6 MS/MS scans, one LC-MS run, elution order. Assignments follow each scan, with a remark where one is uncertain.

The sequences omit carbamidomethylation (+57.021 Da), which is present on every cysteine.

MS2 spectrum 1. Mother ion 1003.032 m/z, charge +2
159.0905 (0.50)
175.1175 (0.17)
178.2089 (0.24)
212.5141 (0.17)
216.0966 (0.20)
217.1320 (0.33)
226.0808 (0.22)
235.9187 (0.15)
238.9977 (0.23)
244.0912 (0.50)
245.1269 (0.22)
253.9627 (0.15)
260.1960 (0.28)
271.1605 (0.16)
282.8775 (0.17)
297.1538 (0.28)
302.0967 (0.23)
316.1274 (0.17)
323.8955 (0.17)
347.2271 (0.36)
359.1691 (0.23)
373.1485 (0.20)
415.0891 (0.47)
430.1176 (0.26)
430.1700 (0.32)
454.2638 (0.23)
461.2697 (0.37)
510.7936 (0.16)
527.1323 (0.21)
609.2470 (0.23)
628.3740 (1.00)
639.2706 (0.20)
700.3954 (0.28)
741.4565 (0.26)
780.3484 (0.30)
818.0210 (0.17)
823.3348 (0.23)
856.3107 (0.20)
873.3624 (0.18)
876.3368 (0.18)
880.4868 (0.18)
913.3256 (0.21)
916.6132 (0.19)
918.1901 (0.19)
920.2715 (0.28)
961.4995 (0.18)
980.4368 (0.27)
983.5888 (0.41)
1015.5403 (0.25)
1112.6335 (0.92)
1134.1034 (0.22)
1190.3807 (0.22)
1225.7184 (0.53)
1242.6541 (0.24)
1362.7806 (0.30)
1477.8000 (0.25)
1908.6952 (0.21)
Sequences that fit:
* LN[Deamidated]GEIDHIENKIPTAIAR (prob. 90%)
Share of listed intensity explained: 29%
Precursor neutral mass: 2004.049 Da
Fragment annotation: y1 = 175.1175 | y6 = 628.3740 | y7 = 741.4565 | y9 = 983.5888 | y10 = 1112.6335 | y11 = 1225.7184 | y12 = 1362.7806 | y13 = 1477.8000 | b7 = 780.3484 | N[Deamidated]GE internal = 302.0967 | PTAIA internal = 454.2638

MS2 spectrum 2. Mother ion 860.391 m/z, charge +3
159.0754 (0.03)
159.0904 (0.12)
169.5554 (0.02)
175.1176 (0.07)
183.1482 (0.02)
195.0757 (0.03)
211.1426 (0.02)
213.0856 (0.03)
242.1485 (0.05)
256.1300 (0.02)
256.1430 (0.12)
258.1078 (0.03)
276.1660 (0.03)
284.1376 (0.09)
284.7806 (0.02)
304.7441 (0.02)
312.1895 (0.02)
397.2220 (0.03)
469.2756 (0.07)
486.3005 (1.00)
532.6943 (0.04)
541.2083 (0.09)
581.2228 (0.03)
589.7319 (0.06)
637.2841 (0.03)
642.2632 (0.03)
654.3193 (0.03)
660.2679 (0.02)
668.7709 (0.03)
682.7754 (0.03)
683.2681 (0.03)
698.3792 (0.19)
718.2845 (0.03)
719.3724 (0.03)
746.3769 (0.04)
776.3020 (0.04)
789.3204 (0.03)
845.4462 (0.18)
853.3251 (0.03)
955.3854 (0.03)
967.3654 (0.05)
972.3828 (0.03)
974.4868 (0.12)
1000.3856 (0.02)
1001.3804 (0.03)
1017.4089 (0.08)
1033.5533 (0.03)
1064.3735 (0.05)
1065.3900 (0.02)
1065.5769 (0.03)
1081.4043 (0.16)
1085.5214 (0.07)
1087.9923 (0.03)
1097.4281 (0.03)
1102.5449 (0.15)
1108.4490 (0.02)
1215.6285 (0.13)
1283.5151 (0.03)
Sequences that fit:
* TGM[Oxidation]GD[Dehydrated]GQHANNPWLQEFPDPITR (prob. 70%)
* T[Dehydrated]GM[Oxidation]GDGQHANNPWLQEFPDPITR (prob. 5%)
Precursor neutral mass: 2578.151 Da
Fragment annotation under the best match: y1 = 175.1176 | y2 = 276.1660 | y4 = 486.3005 | y6 = 698.3792 | y7 = 845.4462 | y8 = 974.4868 | y9 = 1102.5449 | y10 = 1215.6285 | b2 = 159.0754 | b9 = 853.3251 | b10 = 967.3654 | b11 = 1081.4043 | b11(2+) = 541.2083 | b12(2+) = 589.7319 | b13(2+) = 682.7754 | y4-17 = 469.2756 | y9-17 = 1085.5214 | b8-64 = 718.2845 | b9-64 = 789.3204 | b11-64 = 1017.4089 | b11-17 = 1064.3735 | b11-17(2+) = 532.6943 | b12-17(2+) = 581.2228 | PI-28 internal = 183.1482 | PI internal = 211.1426 | PD internal = 213.0856 | LQ internal = 242.1485 | PW-28 internal = 256.1430 | QE internal = 258.1078 | PW internal = 284.1376 | PIT internal = 312.1895 | PWL internal = 397.2220 | PWLQE internal = 654.3193 | immonium W = 159.0904

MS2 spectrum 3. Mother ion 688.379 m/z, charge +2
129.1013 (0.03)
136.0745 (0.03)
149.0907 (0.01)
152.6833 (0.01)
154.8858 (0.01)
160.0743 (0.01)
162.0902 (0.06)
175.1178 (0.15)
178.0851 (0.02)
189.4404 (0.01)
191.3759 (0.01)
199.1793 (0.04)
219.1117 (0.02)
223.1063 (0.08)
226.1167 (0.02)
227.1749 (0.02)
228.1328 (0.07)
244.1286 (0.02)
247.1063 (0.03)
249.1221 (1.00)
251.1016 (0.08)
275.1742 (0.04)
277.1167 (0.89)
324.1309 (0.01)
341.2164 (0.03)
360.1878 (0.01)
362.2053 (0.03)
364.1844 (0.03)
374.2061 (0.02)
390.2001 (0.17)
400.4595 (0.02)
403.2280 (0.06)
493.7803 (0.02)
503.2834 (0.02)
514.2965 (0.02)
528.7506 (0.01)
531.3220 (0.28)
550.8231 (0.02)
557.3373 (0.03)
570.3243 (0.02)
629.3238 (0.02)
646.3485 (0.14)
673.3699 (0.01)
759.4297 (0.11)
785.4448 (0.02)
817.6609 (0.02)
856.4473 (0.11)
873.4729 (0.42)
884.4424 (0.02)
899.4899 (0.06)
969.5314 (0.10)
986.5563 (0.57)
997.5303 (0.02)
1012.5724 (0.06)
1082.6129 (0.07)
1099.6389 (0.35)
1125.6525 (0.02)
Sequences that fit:
* [Delta:H(2)C(2)]-SYIINIDKVER (prob. 65%)
Precursor neutral mass: 1374.743 Da
Fragment annotation: y1 = 175.1178 | y3 = 403.2280 | y4 = 531.3220 | y5 = 646.3485 | y6 = 759.4297 | y7 = 873.4729 | y8 = 986.5563 | y8(2+) = 493.7803 | y9 = 1099.6389 | b2 = 277.1167 | b3 = 390.2001 | b4 = 503.2834 | y4-17 = 514.2965 | y5-17 = 629.3238 | y7-17 = 856.4473 | y8-17 = 969.5314 | y9-17 = 1082.6129 | a2 = 249.1221 | a3 = 362.2053 | II-28 internal = 199.1793 | II internal = 227.1749 | IN internal = 228.1328 | DK internal = 244.1286 | IIN internal = 341.2164 | immonium Y = 136.0745

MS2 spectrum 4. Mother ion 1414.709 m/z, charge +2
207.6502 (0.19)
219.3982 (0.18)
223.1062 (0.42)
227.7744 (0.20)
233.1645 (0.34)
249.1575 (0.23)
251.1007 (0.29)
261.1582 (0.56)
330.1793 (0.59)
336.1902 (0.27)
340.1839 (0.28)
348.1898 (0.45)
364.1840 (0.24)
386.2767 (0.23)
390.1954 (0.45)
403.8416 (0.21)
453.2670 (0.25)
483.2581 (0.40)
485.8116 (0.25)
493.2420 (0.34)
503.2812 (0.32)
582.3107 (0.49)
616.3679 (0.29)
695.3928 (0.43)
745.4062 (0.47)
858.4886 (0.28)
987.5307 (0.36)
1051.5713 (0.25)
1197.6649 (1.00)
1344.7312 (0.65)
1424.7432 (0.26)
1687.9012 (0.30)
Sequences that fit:
* IFSYIN[Deamidated]SDTVQDVFPLEIELLNEK as its M+1 isotope (prob. 70%)
* IFSYINSDTVQ[Deamidated]DVFPLEIELLNEK as its M+1 isotope (prob. 20%)
Precursor neutral mass: 2827.403 Da (M+1 peak)
Fragment annotation under the best match: y3 = 390.1954 | y4 = 503.2812 | y5 = 616.3679 | y6 = 745.4062 | y7 = 858.4886 | y8 = 987.5307 | y10 = 1197.6649 | y11 = 1344.7312 | b2 = 261.1582 | b3 = 348.1898 | b3-18 = 330.1793 | b4-18 = 493.2420 | a2 = 233.1645 | SY-28 internal = 223.1062 | SY internal = 251.1007 | PLE internal = 340.1839 | SYI internal = 364.1840 | PLEI internal = 453.2670 | PLEIE internal = 582.3107 | PLEIEL internal = 695.3928

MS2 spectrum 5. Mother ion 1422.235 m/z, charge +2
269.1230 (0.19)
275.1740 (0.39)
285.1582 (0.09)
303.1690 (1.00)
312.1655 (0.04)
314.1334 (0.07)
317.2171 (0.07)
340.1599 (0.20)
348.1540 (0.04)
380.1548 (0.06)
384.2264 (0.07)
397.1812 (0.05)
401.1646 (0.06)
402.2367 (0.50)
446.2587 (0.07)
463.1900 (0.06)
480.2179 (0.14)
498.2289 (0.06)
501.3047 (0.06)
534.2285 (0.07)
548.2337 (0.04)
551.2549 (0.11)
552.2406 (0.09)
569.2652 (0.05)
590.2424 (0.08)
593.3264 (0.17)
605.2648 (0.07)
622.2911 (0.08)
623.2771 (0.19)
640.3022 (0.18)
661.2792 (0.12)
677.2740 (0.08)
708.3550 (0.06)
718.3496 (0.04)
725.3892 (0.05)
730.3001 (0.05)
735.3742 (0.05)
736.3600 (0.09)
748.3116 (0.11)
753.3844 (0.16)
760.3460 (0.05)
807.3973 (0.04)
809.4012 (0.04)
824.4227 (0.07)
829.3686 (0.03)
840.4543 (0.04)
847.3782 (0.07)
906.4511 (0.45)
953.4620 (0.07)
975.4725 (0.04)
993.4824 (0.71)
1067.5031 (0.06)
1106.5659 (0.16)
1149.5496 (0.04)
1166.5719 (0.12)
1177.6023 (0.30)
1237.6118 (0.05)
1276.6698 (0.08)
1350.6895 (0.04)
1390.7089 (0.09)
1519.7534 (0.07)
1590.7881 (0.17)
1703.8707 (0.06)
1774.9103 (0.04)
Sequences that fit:
* [Acetyl]-LFVVPGNAGTAAIAENVAISPTDFEAVK (prob. 85%)
Share of listed intensity explained: 70%
Precursor neutral mass: 2842.455 Da
Fragment annotation: y3 = 317.2171 | y4 = 446.2587 | y5 = 593.3264 | y6 = 708.3550 | y7 = 809.4012 | y8 = 906.4511 | y9 = 993.4824 | y10 = 1106.5659 | y11 = 1177.6023 | y12 = 1276.6698 | y13 = 1390.7089 | y14 = 1519.7534 | y15 = 1590.7881 | y16 = 1703.8707 | y17 = 1774.9103 | b2 = 303.1690 | b3 = 402.2367 | b4 = 501.3047 | b8 = 840.4543 | y9-18 = 975.4725 | b2-18 = 285.1582 | b3-18 = 384.2264 | a2 = 275.1740 | PGN internal = 269.1230 | PTD internal = 314.1334 | PGNA internal = 340.1599 | FEA internal = 348.1540 | PGNAG internal = 397.1812 | SPTD internal = 401.1646 | PGNAGT internal = 498.2289 | PTDFE internal = 590.2424 | PTDFEA internal = 661.2792

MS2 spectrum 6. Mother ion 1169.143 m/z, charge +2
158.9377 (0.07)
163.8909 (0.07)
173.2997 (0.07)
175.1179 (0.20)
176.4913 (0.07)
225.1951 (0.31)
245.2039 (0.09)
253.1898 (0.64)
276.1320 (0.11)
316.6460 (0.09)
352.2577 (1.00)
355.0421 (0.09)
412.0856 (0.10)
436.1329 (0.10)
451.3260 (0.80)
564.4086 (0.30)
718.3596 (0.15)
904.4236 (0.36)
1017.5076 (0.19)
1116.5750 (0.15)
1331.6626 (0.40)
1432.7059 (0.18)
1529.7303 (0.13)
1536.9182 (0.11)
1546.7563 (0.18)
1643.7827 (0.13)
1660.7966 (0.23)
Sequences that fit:
* [Delta:H(2)C(2)]-ILVVLLNNTGGTVLGEMNNAIR (prob. 85%)
Share of listed intensity explained: 85%
Precursor neutral mass: 2336.271 Da
Fragment annotation: y1 = 175.1179 | y6 = 718.3596 | y8 = 904.4236 | y9 = 1017.5076 | y10 = 1116.5750 | y13 = 1331.6626 | y14 = 1432.7059 | y15 = 1546.7563 | y16 = 1660.7966 | b2 = 253.1898 | b3 = 352.2577 | b4 = 451.3260 | b5 = 564.4086 | y15-17 = 1529.7303 | y16-17 = 1643.7827 | a2 = 225.1951

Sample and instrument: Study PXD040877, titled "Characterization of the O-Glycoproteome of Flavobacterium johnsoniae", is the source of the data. This one is from Flavobacterium johnsoniae UW101. Recorded for this sample: strain: UW101; material: soluble fraction; extract: SDS-PAGE gel bands, trypsin digest. Proteolysis was carried out with trypsin. Instrument: Orbitrap Fusion Lumos.